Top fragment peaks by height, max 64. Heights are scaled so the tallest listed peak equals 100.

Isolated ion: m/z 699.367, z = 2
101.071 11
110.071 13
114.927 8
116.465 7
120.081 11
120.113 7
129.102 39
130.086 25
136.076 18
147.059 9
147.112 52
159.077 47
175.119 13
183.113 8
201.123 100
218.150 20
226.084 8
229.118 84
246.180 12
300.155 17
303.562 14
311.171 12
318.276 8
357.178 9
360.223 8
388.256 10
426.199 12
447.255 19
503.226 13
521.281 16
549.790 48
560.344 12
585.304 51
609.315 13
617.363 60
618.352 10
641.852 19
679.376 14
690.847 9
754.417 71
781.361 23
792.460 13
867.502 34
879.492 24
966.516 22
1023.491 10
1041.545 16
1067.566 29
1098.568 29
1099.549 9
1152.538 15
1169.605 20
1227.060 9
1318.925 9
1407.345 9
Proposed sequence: DLAGC[Propionamide]IHGLSNVK
P(correct): 0.99
Modified residues: propionamide on C5 | Molecular formula: C59H100N18O19S | Matched intensity: 66% | Bond coverage: 12 of 12 | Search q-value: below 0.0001 | Source protein: Isocitrate dehydrogenase [NADP], mitochondrial (IDH2, Q04467) | Position in protein: 414-426 | Species: Bos taurus | Precursor neutral mass: 1396.719 Da | Order not shown by the fragments: none
Peak labels:
m/z 110.07: immonium H
m/z 129.10: y1-H2O
m/z 130.09: y1-NH3
m/z 147.11: y1
m/z 201.12: a2
m/z 229.12: b2
m/z 246.18: y2
m/z 300.16: b3
m/z 357.18: b4
m/z 360.22: y3
m/z 447.26: y4
m/z 521.28: y9^2
m/z 549.79: y10^2
m/z 560.34: y5
m/z 585.30: y11^2
m/z 617.36: y6
m/z 641.85: y12^2
m/z 690.85: p-NH3^2
m/z 754.42: y7
m/z 781.36: b7
m/z 867.50: y8
m/z 1041.55: y9
m/z 1098.57: y10
m/z 1152.54: b11
m/z 1169.61: y11

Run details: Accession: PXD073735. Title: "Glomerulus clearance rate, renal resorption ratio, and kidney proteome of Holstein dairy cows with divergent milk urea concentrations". The sample analysed here came from Bos taurus. Conditions of this sample: strain: German Holstein; material: kidney cortex and medulla; medium: total mixed ration, 15% crude protein. Proteins were subjected to digestion with trypsin. Recorded on Q Exactive HF.